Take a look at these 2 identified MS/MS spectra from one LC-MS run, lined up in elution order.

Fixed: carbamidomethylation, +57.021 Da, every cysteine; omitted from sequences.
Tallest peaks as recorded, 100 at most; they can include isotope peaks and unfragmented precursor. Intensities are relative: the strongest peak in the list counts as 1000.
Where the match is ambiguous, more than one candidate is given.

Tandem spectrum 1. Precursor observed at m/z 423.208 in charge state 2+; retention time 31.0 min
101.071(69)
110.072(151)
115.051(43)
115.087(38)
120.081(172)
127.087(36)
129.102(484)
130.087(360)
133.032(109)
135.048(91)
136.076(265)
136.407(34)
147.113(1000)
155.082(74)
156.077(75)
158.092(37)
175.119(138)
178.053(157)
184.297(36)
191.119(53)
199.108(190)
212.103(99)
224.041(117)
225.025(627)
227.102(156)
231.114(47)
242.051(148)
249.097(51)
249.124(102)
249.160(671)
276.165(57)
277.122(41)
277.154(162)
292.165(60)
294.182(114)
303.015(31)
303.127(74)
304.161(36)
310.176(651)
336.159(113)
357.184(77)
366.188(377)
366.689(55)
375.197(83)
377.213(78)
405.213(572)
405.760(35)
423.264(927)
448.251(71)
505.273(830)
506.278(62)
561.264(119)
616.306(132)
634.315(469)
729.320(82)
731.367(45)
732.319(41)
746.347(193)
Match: GGPEGATTR
Confidence: 99%
Elemental formula: C33H56N12O14; Explained intensity: 23%; Backbone bonds with an ion: 7 of 8; Residues the ladder does not order: none
Peak labels:
mz,ion
115.051,b2
158.092,y1-NH3
175.119,y1
212.103,b3
276.165,y2
357.184,y7-H2O^2
366.188,y7^2
366.689,y7^2 iso1
377.213,y3
448.251,y4
505.273,y5
506.278,y5 iso1
616.306,y6-H2O
634.315,y6
731.367,y7

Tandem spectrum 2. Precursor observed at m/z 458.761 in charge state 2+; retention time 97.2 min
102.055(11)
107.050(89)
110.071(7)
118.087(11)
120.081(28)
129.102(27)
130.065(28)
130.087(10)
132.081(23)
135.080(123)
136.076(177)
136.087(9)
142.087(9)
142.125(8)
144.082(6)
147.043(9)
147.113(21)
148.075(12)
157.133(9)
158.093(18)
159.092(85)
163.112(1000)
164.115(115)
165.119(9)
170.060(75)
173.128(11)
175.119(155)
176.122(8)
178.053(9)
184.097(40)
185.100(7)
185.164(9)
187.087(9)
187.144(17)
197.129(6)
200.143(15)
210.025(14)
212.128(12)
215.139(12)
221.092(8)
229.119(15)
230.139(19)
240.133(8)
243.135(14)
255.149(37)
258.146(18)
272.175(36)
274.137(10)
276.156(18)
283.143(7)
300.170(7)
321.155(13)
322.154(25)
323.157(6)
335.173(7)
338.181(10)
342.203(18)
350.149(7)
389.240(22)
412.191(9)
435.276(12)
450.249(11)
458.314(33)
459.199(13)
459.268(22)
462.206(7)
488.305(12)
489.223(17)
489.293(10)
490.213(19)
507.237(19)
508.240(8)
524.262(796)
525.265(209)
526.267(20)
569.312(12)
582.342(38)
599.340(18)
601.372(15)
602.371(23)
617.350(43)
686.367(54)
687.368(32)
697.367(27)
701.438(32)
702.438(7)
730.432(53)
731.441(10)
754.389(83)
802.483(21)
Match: WLEVLEK
Confidence: 90%
Elemental formula: C44H69N9O12; Explained intensity: 9%; Backbone bonds with an ion: 6 of 6; Residues the ladder does not order: none
Peak labels:
mz,ion
102.055,E immonium
129.102,y1-H2O
130.087,y1-NH3
147.113,y1
159.092,W immonium
258.146,y2-H2O
272.175,a2
276.156,y2
300.170,b2
389.240,y3
450.249,parent-NH3^2
488.305,y4
599.340,y5-H2O
617.350,y5
730.432,y6
731.441,y6 iso1

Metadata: Species: Homo sapiens. Peptides were produced with trypsin as the protease. Fragmentation method: HCD.